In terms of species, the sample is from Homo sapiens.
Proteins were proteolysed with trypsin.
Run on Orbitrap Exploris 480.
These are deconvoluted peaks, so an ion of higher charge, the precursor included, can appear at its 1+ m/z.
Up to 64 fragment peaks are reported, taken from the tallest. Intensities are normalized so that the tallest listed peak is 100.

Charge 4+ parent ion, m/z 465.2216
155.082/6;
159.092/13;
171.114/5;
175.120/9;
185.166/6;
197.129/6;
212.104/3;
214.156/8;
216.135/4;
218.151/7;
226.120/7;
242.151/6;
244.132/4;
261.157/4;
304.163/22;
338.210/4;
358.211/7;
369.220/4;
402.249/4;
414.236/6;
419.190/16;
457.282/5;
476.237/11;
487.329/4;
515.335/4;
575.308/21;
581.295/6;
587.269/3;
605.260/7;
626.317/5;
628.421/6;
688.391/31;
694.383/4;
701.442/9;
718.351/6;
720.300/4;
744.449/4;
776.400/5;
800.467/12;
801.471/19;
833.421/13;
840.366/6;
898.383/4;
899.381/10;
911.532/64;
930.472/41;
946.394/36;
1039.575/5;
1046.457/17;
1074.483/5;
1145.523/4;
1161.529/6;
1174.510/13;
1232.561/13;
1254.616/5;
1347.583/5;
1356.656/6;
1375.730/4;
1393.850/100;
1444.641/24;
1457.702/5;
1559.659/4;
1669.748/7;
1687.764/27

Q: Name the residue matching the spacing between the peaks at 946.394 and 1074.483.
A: The residue mass of lysine (K) is 128.095, which matches the gap of 128.089.

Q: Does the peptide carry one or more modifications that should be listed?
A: Yes (carbamidomethylation on the N-terminus).

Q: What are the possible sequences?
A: [+57.0215]-IKDPDASKPEDWDER 0.85; IK[+57.0215]DPDASKPEDWDER 0.05

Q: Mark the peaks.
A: immonium W = 159.092, b1 = 171.114, y1 = 175.120, y2 = 304.163, b3 = 414.236, y3 = 419.190, b5 = 626.317, y5 = 720.300, y7 = 946.394, y8 = 1074.483, y9 = 1161.529, y10 = 1232.561, y11 = 1347.583, y12 = 1444.641, y13 = 1559.659, y14-H2O = 1669.748, y14 = 1687.764

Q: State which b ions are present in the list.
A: b1, b3 and b5.